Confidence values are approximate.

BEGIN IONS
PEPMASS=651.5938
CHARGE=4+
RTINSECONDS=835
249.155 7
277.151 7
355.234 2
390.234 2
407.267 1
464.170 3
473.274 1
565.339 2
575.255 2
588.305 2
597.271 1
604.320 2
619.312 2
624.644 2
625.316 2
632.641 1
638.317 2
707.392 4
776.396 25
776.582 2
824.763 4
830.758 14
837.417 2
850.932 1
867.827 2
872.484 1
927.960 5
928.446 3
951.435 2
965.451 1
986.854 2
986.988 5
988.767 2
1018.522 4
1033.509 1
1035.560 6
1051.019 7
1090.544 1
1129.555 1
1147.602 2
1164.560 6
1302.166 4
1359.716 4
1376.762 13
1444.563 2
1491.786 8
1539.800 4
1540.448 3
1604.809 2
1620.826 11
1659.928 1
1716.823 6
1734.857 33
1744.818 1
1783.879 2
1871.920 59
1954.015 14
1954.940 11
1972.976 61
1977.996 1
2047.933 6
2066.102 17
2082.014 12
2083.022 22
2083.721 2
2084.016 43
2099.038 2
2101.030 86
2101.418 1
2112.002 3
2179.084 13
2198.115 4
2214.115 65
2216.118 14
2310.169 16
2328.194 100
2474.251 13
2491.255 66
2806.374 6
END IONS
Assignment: IYLIQTHNEDVLEYKRRNGLE [very strong]
Modifications: none
Elemental formula: C115H183N33O36
Mass error: -1.6 ppm
Backbone bonds with an ion: 12 of 20
Protein match: NADH dehydrogenase [ubiquinone] 1 subunit C1, mitochondrial (Ndufc1, Q9CQY9)
Protein positions: 56-76
Taxon: Mus musculus
Measured neutral mass: 2602.346 Da
Residues whose order the peaks leave open: V11-E13, Y14-R16, R17-E21
What each peak is: 588.31 = y5, 1035.56 = y8, 1376.76 = y11, 1491.79 = y12, 1620.83 = y13, 1734.86 = y14, 1871.92 = y15, 624.64 = y15+++, 1972.98 = y16, 986.99 = y16++, 2101.03 = y17, 1051.02 = y17++, 2214.12 = y18, 776.40 = y19+++, 830.76 = y20+++, 277.15 = b2, 390.23 = b3, 1018.52 = y8-NH3, 1359.72 = y11-NH3, 927.96 = y15-NH3++, 1954.94 = y16-H2O, 2083.02 = y17-H2O, 2084.02 = y17-NH3, 2310.17 = y19-NH3, 249.16 = a2, 1302.17 = parent++, 355.23 = internal LIQ

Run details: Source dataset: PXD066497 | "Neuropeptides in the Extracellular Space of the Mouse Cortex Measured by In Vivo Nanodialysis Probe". The sample was taken from Mus musculus. Prep note: protease digestion skipped. The peptides were measured on timsTOF Pro.